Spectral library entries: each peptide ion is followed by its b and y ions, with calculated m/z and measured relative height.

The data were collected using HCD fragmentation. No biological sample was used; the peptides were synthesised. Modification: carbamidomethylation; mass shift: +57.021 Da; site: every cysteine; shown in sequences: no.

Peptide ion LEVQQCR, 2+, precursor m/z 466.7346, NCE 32
175.119 : 7.1 (y1);
243.134 : 54.0 (b2);
296.137 : 2.7 (y4 2+);
335.150 : 9.2 (y2);
342.202 : 2.3 (b3);
345.671 : 5.7 (y5 2+);
463.208 : 27.4 (y3);
591.267 : 50.7 (y4);
690.335 : 100.0 (y5);
819.378 : 30.5 (y6)

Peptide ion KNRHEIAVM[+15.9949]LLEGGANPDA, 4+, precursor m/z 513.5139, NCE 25
302.135 : 29.0 (y3);
365.862 : 20.8 (b9 3+);
403.557 : 6.9 (b10 3+);
441.252 : 6.1 (b11 3+);
474.772 : 8.8 (b8 2+);
484.266 : 6.8 (b12 3+);
503.273 : 3.9 (b13 3+);
522.280 : 4.9 (b14 3+);
545.959 : 4.0 (b15 3+);
548.290 : 41.7 (b9 2+);
583.974 : 9.9 (b16 3+);
601.258 : 4.0 (y7);
604.832 : 100.0 (b10 2+);
654.667 : 3.3 (b18 3+);
661.374 : 23.4 (b11 2+);
725.895 : 19.4 (b12 2+);
730.300 : 7.0 (y8);
754.406 : 5.8 (b13 2+);
782.917 : 13.1 (b14 2+);
818.435 : 20.5 (b15 2+);
875.457 : 6.6 (b16 2+)

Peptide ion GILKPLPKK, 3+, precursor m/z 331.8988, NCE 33
147.113 : 11.4 (y1);
171.113 : 6.6 (b2);
186.634 : 3.0 (y3 2+);
275.208 : 16.3 (y2);
284.197 : 1.1 (b3);
291.702 : 4.1 (y5 2+);
355.750 : 2.6 (y6 2+);
372.261 : 100.0 (y3);
412.292 : 1.0 (b4);
485.345 : 8.1 (y4);
509.345 : 4.6 (b5);
582.397 : 35.4 (y5);
622.429 : 0.4 (b6);
710.492 : 1.9 (y6)

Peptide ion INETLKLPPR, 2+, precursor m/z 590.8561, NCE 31
175.119 : 14.8 (y1);
228.134 : 24.1 (b2);
272.172 : 4.8 (y2);
357.177 : 10.2 (b3);
369.224 : 100.0 (y3);
412.771 : 13.5 (y7 2+);
458.225 : 13.1 (b4);
477.293 : 18.5 (y8 2+);
482.309 : 43.2 (y4);
534.314 : 43.9 (y9 2+);
571.309 : 6.8 (b5);
610.404 : 48.7 (y5);
699.404 : 7.3 (b6);
723.488 : 27.9 (y6);
812.488 : 21.1 (b7);
824.535 : 31.4 (y7);
953.578 : 26.3 (y8);
1067.621 : 13.3 (y9)

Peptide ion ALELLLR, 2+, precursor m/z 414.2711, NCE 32
175.119 : 21.7 (y1);
185.128 : 28.1 (b2);
257.689 : 0.3 (y4 2+);
288.203 : 12.5 (y2);
314.171 : 5.0 (b3);
378.753 : 0.4 (y6 2+);
401.287 : 19.4 (y3);
427.255 : 0.7 (b4);
514.371 : 45.9 (y4);
643.414 : 100.0 (y5);
756.498 : 4.4 (y6)

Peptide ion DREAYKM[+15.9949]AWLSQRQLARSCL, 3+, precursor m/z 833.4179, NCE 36
132.102 : 26.1 (y1);
272.135 : 64.8 (b2);
292.133 : 38.1 (y2);
318.143 : 74.5 (b5 2+);
360.197 : 33.6 (y6 2+);
401.178 : 33.3 (b3);
472.215 : 21.7 (b4);
535.266 : 45.3 (y4);
566.306 : 18.9 (y9 2+);
606.303 : 78.2 (y5);
609.822 : 39.6 (y10 2+);
635.278 : 57.6 (b5);
666.364 : 26.6 (y11 2+);
719.387 : 79.4 (y6);
759.404 : 83.0 (y12 2+);
763.373 : 85.6 (b6);
794.922 : 100.0 (y13 2+);
847.445 : 80.6 (y7);
1049.538 : 43.8 (y17 2+)